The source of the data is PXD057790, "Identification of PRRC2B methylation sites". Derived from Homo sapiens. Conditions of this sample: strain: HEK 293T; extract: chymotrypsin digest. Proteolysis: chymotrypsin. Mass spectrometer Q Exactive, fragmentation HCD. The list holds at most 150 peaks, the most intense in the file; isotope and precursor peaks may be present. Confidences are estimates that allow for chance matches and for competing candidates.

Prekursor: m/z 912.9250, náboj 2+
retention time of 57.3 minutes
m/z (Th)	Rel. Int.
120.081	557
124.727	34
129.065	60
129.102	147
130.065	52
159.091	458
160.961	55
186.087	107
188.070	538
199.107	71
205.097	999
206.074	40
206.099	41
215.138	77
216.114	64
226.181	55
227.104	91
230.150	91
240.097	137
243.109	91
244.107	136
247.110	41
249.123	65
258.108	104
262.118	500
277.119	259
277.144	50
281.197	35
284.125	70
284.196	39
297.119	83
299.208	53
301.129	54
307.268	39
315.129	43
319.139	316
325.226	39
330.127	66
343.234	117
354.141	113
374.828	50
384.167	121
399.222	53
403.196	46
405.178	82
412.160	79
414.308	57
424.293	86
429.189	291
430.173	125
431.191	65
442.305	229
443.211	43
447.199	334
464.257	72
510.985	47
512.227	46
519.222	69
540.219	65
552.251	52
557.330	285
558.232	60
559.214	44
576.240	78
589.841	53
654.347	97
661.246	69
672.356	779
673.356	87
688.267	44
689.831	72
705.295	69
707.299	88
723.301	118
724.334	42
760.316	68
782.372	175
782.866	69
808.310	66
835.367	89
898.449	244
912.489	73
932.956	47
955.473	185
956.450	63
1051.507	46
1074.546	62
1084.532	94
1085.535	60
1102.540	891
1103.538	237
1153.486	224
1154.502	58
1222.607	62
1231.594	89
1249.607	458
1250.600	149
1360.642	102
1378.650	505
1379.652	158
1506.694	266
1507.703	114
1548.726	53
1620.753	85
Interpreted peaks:
* 205.10 = y1
* 262.12 = y2
* 319.14 = y3
* 447.20 = y4
* 576.24 = y5
* 723.30 = y6
* 1153.49 = y10
* 230.15 = b2
* 343.23 = b3
* 442.31 = b4
* 557.33 = b5
* 672.36 = b6
* 898.45 = b8
* 955.47 = b9
* 1102.54 = b10
* 1249.61 = b11
* 1378.65 = b12
* 689.83 = b12++
* 1506.69 = b13
* 782.37 = b14++
* 1620.75 = b15
* 244.11 = y2-H2O
* 301.13 = y3-H2O
* 429.19 = y4-H2O
* 430.17 = y4-NH3
* 558.23 = y5-H2O
* 559.21 = y5-NH3
* 705.30 = y6-H2O
* 325.23 = b3-H2O
* 424.29 = b4-H2O
* 654.35 = b6-H2O
* 1084.53 = b10-H2O
* 1231.59 = b11-H2O
* 1360.64 = b12-H2O
* 414.31 = a4
* 1074.55 = a10
* 186.09 = int(QG)
* 199.11 = int(PE-CO)
* 215.14 = int(TI)
* 227.10 = int(PE)
* 240.10 = int(EQ-H2O)
* 243.11 = int(QGG)
* 249.12 = int(FE-CO)
* 258.11 = int(EQ)
* 277.12 = int(FE)
* 284.13 = int(PEG)
* 297.12 = int(EQG-H2O)
* 315.13 = int(EQG)
* 330.13 = int(VDD)
* 405.18 = int(FEQ)
* 431.19 = int(PEGF)
* 443.21 = int(IVDD)
* 707.30 = int(PEGFFE)
* 120.08 = imm F
* 159.09 = imm W
* 206.10 = y1 iso1
* 673.36 = b6 iso1
* 1085.54 = b10-H2O iso1
* 1103.54 = b10 iso1
* 1250.60 = b11 iso1
* 1379.65 = b12 iso1
* 1507.70 = b13 iso1
Sequence: KTIVDDPEGFFEQGGW
Confidence: high
Modified residues: none
Formula: C84H117N19O27
Matched intensity: 80%
Taxon: Homo sapiens
Observed mass: 1823.835 Da
Residues whose order the peaks leave open: K1-T2, P7-E8